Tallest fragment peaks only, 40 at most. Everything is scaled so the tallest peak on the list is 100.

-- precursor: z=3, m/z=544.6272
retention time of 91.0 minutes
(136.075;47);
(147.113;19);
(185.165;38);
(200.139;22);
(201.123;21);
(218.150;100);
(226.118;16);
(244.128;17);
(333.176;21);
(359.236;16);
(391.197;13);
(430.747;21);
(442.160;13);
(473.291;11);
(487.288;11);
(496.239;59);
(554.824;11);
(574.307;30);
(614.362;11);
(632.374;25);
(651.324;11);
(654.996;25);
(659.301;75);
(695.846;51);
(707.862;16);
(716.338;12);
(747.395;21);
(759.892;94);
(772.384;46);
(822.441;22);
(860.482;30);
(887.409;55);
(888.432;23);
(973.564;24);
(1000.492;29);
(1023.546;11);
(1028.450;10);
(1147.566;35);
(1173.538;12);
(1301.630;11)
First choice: IKDKFLDLYYDAK 99%
Chemical formula: C78H118N16O22 | Theoretical neutral mass: 1630.8607 Da | Error: -0.5 ppm | Share of listed intensity explained: 75% | Backbone bonds with an ion: 11 of 12 | Precursor neutral mass: 1630.860 Da | Order not fixed by the main ion series: D3-K4
Matched peaks:
147.113: y(1)
218.150: y(2)
333.176: y(3)
496.239: y(4)
659.301: y(5)
772.384: y(6)
887.409: y(7)
1000.492: y(8)
1147.566: y(9)
695.846: y(11)++
759.892: y(12)++
632.374: b(5)
860.482: b(7)
430.747: b(7)++
973.564: b(8)
487.288: b(8)++
707.862: b(11)++
200.139: y(2)-H2O
201.123: y(2)-NH3
614.362: b(5)-H2O
244.128: int(KD)
391.197: int(DKF)
442.160: int(YYD)
136.075: imm Y

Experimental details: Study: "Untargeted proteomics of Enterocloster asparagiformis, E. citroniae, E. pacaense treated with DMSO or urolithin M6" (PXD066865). Experimental condition: material: cell lysate; treatment: vehicle (DMSO); time: 4 h. The peptides result from digestion with trypsin. MS instrument: Orbitrap Fusion.